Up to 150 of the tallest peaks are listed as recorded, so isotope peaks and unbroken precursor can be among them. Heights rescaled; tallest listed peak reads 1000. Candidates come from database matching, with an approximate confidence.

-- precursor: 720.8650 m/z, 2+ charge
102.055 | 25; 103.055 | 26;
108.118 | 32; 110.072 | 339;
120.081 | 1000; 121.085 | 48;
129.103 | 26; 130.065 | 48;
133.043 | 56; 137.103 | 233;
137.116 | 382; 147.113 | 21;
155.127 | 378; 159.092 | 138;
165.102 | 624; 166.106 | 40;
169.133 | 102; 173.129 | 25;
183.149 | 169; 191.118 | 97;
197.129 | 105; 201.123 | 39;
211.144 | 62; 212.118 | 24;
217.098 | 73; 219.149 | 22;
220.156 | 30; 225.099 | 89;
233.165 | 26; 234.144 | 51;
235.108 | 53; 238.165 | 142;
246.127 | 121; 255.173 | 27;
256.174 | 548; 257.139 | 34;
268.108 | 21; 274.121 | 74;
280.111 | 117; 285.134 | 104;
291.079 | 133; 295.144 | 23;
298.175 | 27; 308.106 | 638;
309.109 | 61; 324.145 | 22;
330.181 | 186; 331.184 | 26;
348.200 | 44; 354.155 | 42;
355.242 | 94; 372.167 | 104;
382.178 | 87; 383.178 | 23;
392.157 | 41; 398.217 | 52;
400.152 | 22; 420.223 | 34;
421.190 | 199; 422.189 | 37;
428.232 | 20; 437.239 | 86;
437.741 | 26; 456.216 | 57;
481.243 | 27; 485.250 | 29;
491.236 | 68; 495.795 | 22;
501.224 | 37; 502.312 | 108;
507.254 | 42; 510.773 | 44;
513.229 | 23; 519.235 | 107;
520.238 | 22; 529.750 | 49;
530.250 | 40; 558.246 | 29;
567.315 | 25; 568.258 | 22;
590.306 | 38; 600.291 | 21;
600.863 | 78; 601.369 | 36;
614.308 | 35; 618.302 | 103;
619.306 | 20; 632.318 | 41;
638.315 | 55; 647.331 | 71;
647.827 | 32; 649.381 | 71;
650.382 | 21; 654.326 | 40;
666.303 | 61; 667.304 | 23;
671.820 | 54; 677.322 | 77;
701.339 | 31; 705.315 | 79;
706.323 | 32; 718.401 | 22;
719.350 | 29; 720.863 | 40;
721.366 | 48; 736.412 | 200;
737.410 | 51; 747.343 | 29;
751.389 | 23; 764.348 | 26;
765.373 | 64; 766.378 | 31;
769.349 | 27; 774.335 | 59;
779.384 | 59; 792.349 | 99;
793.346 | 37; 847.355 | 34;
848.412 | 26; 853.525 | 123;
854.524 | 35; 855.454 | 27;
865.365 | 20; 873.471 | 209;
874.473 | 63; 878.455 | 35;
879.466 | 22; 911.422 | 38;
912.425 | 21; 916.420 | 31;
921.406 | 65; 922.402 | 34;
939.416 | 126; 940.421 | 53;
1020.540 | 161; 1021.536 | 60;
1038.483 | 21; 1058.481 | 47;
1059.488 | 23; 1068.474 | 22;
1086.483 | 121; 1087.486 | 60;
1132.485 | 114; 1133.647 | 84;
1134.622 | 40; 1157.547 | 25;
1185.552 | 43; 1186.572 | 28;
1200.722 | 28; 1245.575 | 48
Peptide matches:
1) FC(+57.02)LFHSFFVTK(+8.01): confident, 99%
Modifications: carbamidomethylation on C2 and a heavy SILAC label on K11
Monoisotopic mass: 1439.7151 Da
Mass error: +0.2 ppm
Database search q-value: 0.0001
Protein: Myb-binding protein 1A (MYBBP1A, Q9BQG0)
Location: 478-488
Species: Homo sapiens
Neutral mass: 1439.715 Da
Annotation: 110.072 -> immonium H | 120.081 -> immonium F | 121.085 -> immonium F isotope | 133.043 -> immonium C(cam) | 137.116 -> y1-H2O | 155.127 -> y1 | 173.129 -> VT-CO internal | 201.123 -> VT internal | 217.098 -> SF-H2O internal | 225.099 -> HS internal | 235.108 -> SF internal | 238.165 -> y2-H2O | 246.127 -> C(+57.02)L-CO internal | 256.174 -> y2 | 257.139 -> FH-CO internal | 274.121 -> C(+57.02)L internal | 280.111 -> a2 | 285.134 -> FH internal | 295.144 -> FF internal | 308.106 -> b2 | 309.109 -> b2 isotope | 354.155 -> FHS-H2O internal | 355.242 -> y3 | 372.167 -> FHS internal | 382.178 -> SFF internal | 383.178 -> SFF internal isotope | 398.217 -> LFH internal | 421.190 -> b3 | 422.189 -> b3 isotope | 428.232 -> y7-H2O(2+) | 437.239 -> y7(2+) | 437.741 -> y7(2+) isotope | 481.243 -> SFFV internal | 485.250 -> LFHS internal | 502.312 -> y4 | 510.773 -> y8(2+) | 519.235 -> FHSF internal | 520.238 -> FHSF internal isotope | 558.246 -> C(+57.02)LFH internal | 567.315 -> y9(2+) | 568.258 -> b4 | 647.331 -> y10(2+) | 647.827 -> y10(2+) isotope | 649.381 -> y5 | 650.382 -> y5 isotope | 677.322 -> a5 | 705.315 -> b5 | 706.323 -> b5 isotope | 718.401 -> y6-H2O | 720.863 -> precursor(2+) | 721.366 -> precursor(2+) isotope | 736.412 -> y6 | 737.410 -> y6 isotope | 774.335 -> b6-H2O | 792.349 -> b6 | 793.346 -> b6 isotope | 855.454 -> y7-H2O | 873.471 -> y7 | 874.473 -> y7 isotope | 911.422 -> a7 | 912.425 -> a7 isotope | 921.406 -> b7-H2O | 922.402 -> b7-H2O isotope | 939.416 -> b7 | 940.421 -> b7 isotope | 1020.540 -> y8 | 1021.536 -> y8 isotope | 1068.474 -> b8-H2O | 1086.483 -> b8 | 1087.486 -> b8 isotope | 1185.552 -> b9

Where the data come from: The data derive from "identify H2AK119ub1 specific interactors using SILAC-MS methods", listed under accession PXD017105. The analysed material came from Homo sapiens. Experimental condition: strain: HEK293T; material: nuclear extract pull-down; extract: mononucleosome pull-down, in-gel digest; bait: H2AK119ub1 mononucleosome and unmodified H2A mononucleosome mixed. The digesting enzyme was trypsin. Mass spectrometer Q Exactive, fragmentation HCD.